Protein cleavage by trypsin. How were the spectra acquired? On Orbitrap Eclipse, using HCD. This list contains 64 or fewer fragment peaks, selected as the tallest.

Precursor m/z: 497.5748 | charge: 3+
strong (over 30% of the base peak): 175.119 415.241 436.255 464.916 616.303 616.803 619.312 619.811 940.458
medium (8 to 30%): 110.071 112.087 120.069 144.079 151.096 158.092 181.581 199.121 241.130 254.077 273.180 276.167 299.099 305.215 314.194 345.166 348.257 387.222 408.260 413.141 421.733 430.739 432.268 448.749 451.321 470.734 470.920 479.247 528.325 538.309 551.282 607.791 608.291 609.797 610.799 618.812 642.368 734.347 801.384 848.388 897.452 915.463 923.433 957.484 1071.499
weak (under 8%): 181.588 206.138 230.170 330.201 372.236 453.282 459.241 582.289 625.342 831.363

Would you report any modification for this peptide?
Yep: a TMTpro tag on the N-terminus and phosphorylation on S3.

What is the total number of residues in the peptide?
9 amino acid residues.

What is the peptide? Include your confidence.
1. (tmtpro)-MDS(ph)NNITRR | 0.99

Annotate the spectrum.
m/z 112.087: Imm-R-NH3
m/z 158.092: y1-NH3+
m/z 175.119: y1+
m/z 273.180: y4++
m/z 305.215: tag ion
m/z 314.194: y2-NH3+
m/z 330.201: y5++
m/z 387.222: y6++
m/z 408.260: a1+
m/z 415.241: y3-NH3+
m/z 421.733: y7-H3PO4++
m/z 432.268: y3+
m/z 436.255: b1+
m/z 464.916: p-H3PO4+++
m/z 479.247: y8-H3PO4++
m/z 528.325: y4-NH3+
m/z 551.282: b2+
m/z 642.368: y5-NH3+
m/z 734.347: b4-H3PO4+
m/z 848.388: b5-H3PO4+
m/z 957.484: y8-H3PO4+

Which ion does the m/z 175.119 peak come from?
The peak at m/z 175.119 belongs to y1+, i.e. the last residue (R), charge 1+.